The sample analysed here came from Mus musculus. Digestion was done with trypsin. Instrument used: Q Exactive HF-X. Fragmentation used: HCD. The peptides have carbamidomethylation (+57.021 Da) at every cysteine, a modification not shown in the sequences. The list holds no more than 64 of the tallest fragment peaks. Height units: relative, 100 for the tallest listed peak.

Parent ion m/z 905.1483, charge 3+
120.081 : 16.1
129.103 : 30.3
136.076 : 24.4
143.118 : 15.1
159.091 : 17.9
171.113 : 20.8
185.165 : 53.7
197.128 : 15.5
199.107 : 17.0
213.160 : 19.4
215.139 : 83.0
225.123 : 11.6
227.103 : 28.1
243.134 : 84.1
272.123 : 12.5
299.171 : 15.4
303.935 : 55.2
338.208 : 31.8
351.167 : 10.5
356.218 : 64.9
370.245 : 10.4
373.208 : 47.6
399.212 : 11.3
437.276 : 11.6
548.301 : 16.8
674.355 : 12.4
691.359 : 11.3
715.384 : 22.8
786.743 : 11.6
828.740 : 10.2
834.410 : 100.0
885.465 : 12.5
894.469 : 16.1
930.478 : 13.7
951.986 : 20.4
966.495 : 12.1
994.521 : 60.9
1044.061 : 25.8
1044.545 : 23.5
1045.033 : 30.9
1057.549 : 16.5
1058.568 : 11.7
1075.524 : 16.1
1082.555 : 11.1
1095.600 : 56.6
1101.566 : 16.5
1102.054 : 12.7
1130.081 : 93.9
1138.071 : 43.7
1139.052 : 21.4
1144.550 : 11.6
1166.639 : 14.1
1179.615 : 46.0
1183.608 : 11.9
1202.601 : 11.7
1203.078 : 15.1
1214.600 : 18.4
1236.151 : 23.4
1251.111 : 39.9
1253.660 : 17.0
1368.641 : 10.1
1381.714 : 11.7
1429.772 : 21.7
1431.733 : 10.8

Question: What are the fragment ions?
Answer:
373.208: y3 +PEK
674.355: y6 +GML
1057.549: y9 +HFV
1429.772: y12 +PFK
715.384: y12²⁺
930.478: y16²⁺
994.521: y18²⁺ +GA
1044.061: y19²⁺ +V
1101.566: y20²⁺ +D
1130.081: y21²⁺ +G
1179.615: y22²⁺ +V
786.743: y22³⁺
1236.151: y23²⁺ +L
243.134: b2 +EI
356.218: b3 +L
1381.714: b14
129.103: y1-H2O
225.123: b2-H2O
338.208: b3-H2O
437.276: b4-H2O
215.139: a2
185.165: int LV-CO
199.107: int PE-CO
213.160: int LV
227.103: int PE
272.123: int VGD
120.081: Imm-F

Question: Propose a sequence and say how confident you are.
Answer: EILVGDVGATITDPFKHFVGMLPEK
Certainty: 99%